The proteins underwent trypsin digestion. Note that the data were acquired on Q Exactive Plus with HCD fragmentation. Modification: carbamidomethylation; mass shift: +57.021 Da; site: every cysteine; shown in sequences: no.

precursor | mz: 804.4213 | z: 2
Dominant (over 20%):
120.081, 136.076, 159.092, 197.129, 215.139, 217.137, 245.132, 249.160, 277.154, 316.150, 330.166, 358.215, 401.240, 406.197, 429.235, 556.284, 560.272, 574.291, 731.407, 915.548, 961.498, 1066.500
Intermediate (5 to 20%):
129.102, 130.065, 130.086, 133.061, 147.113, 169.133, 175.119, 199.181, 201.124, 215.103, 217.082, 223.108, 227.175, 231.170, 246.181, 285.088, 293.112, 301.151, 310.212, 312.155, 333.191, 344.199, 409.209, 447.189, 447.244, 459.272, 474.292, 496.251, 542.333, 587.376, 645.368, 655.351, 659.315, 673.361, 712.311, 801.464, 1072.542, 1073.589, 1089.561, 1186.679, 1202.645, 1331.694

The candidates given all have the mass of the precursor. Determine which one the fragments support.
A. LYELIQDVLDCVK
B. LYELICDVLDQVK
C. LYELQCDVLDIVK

LYELQCDVLDIVK, labeled C.

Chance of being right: 99%
Ion assignments:
129.10  y1-H2O
130.09  y1-NH3
136.08  imm. Y
147.11  y1
246.18  y2
249.16  a2
277.15  b2
401.24  y7++
406.20  b3
474.29  y4
587.38  y5
801.46  y7
961.50  y8
1072.54  y9-NH3
1089.56  y9
1202.65  y10
1331.69  y11